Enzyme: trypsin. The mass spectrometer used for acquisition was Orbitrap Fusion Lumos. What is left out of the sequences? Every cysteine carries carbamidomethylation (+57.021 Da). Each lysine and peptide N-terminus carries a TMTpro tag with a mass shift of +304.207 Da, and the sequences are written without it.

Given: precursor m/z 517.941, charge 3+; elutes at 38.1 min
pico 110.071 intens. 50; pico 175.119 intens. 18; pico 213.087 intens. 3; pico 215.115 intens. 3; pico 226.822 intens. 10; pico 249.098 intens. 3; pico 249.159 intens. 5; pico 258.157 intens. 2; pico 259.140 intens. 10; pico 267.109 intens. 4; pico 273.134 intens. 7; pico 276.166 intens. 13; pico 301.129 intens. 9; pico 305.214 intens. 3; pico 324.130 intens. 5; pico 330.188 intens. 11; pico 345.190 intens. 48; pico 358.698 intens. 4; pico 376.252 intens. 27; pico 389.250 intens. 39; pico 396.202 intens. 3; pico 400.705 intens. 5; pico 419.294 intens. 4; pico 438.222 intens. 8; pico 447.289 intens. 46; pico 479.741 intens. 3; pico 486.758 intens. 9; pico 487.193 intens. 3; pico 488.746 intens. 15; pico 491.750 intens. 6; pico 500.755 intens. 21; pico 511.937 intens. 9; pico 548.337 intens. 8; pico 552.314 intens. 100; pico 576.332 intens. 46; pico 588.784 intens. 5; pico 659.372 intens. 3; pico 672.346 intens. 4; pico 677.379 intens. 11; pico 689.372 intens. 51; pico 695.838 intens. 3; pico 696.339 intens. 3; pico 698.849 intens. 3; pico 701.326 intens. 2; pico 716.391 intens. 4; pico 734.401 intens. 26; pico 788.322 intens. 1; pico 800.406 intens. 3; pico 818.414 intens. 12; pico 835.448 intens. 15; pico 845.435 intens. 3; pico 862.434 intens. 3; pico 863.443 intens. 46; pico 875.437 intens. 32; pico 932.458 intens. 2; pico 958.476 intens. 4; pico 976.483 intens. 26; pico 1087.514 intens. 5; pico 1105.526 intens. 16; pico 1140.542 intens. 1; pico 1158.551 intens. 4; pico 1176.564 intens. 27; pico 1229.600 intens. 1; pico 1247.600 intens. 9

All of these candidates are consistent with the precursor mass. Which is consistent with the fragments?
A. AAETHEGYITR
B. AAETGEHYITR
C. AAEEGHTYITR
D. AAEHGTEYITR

Candidate B, AAETGEHYITR.

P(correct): 99%
Fragment annotation:
ion	m/z
imm H	110.07
y1	175.12
int EH-H2O	249.10
y2-H2O	258.16
y2-NH3	259.14
int EH	267.11
int HY-CO	273.13
y2	276.17
int HY	301.13
intact tag	305.21
int GEH	324.13
y5 2+	345.19
b1	376.25
y3	389.25
y6-H2O 2+	400.71
a2	419.29
y7 2+	438.22
b2	447.29
y8-H2O 2+	479.74
int GEHY	487.19
y8 2+	488.75
b7-H2O 2+	491.75
b7 2+	500.76
prec-H2O 3+	511.94
a3	548.34
y4	552.31
b3	576.33
y10 2+	588.78
b4-H2O	659.37
y5-NH3	672.35
b4	677.38
y5	689.37
b5-H2O	716.39
b5	734.40
y6-H2O	800.41
y6	818.41
a6	835.45
b6-H2O	845.44
b6	863.44
y7	875.44
y8-H2O	958.48
y8	976.48
y9-H2O	1087.51
y9	1105.53
y10-H2O	1158.55
y10	1176.56